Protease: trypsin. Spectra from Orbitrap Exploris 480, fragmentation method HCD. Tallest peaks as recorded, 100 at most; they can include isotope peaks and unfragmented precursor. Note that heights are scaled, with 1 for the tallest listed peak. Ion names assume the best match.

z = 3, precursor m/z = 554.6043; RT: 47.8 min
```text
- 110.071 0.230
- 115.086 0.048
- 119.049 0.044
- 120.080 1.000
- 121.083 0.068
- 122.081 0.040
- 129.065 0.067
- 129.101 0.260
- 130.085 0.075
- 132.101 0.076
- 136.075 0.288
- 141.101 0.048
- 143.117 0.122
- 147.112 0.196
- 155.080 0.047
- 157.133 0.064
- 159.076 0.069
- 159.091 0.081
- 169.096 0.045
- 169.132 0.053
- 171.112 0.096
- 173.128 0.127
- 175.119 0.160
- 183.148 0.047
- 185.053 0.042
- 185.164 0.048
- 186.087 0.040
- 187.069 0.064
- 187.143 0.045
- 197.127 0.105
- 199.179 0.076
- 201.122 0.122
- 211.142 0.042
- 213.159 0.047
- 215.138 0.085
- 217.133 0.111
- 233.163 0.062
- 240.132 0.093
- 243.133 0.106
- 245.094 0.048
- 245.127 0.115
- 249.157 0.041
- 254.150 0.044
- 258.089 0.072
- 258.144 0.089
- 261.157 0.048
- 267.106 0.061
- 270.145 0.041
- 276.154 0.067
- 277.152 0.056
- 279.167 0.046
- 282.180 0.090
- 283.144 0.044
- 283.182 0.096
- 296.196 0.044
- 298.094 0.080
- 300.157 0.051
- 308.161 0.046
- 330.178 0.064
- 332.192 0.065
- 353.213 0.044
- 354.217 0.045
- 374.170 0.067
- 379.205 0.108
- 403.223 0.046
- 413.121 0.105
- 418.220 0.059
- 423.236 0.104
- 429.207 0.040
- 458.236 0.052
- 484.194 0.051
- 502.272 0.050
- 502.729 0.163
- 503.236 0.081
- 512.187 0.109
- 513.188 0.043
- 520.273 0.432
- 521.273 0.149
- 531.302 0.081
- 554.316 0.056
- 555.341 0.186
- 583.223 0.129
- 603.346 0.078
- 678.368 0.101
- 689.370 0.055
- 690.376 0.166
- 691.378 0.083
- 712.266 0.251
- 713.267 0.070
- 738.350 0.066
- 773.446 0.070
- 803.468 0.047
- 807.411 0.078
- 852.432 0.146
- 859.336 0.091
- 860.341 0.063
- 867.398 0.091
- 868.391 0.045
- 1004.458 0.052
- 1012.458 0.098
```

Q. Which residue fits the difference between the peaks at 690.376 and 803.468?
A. The residue mass of leucine or isoleucine (L/I) is 113.084, which matches the gap of 113.092.

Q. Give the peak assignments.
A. 147.112 (y1), 276.154 (y2), 520.273 (y4), 690.376 (y6), 803.468 (y7), 298.094 (b2), 413.121 (b3), 512.187 (b4), 583.223 (b5), 712.266 (b6), 859.336 (b7), 129.101 (y1-H2O), 130.085 (y1-NH3), 258.144 (y2-H2O), 502.272 (y4-H2O), 484.194 (a4), 374.170 (int PFE), 110.071 (Imm-H), 120.080 (Imm-F), 121.083 (Imm-F isotope), 513.188 (b4 isotope), 521.273 (y4 isotope), 691.378 (y6 isotope), 713.267 (b6 isotope), 860.341 (b7 isotope)

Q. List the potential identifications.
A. C[+57.0215]HDVAEFLGIPFEK (0.99)